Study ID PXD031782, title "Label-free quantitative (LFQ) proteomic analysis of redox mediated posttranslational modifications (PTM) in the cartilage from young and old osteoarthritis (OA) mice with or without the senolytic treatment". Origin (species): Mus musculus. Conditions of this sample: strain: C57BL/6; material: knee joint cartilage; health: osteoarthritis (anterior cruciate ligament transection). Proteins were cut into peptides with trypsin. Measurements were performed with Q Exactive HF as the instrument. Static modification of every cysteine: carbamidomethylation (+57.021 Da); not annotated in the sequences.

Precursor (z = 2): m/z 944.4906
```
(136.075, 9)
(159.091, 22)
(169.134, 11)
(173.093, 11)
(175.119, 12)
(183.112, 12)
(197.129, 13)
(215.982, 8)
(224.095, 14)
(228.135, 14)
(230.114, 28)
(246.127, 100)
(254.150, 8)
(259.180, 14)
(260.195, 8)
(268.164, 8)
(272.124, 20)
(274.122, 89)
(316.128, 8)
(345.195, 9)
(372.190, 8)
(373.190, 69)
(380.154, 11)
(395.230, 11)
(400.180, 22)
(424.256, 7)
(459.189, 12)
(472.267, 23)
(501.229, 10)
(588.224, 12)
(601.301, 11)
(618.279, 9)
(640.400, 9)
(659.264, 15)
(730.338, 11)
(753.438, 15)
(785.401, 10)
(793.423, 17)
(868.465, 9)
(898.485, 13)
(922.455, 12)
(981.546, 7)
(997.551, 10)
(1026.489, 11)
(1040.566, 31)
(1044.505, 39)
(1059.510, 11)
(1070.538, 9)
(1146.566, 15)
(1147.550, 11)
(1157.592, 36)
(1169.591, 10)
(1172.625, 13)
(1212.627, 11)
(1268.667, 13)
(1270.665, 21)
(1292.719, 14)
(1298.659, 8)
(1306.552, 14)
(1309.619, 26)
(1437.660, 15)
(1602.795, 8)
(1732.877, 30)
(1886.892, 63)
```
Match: CIVVEEGKEILVGDVGAT
ID confidence: probable, 90%
Chemical formula: C81H138N20O29S
Calculated monoisotopic mass: 1886.9659 Da
Share of listed intensity explained: 43%
From protein: Destrin (Dstn, Q9R0P5)
Residues: 46-63
Organism: Mus musculus
Observed mass: 1886.967 Da
Peptide ends: one end was not made by the enzyme
Assigned peaks: 274.122 [b2 +CI]; 373.190 [b3 +V]; 472.267 [b4 +V]; 601.301 [b5 +E]; 730.338 [b6 +E]; 1044.505 [b9 +GKE]; 1157.592 [b10 +I]; 1270.665 [b11 +L]; 173.093 [y2-18]; 230.114 [y3-18]; 501.229 [y6-18]; 1026.489 [b9-18]; 246.127 [a2]; 345.195 [a3]; 228.135 [internal VGA]; 272.124 [internal VGD]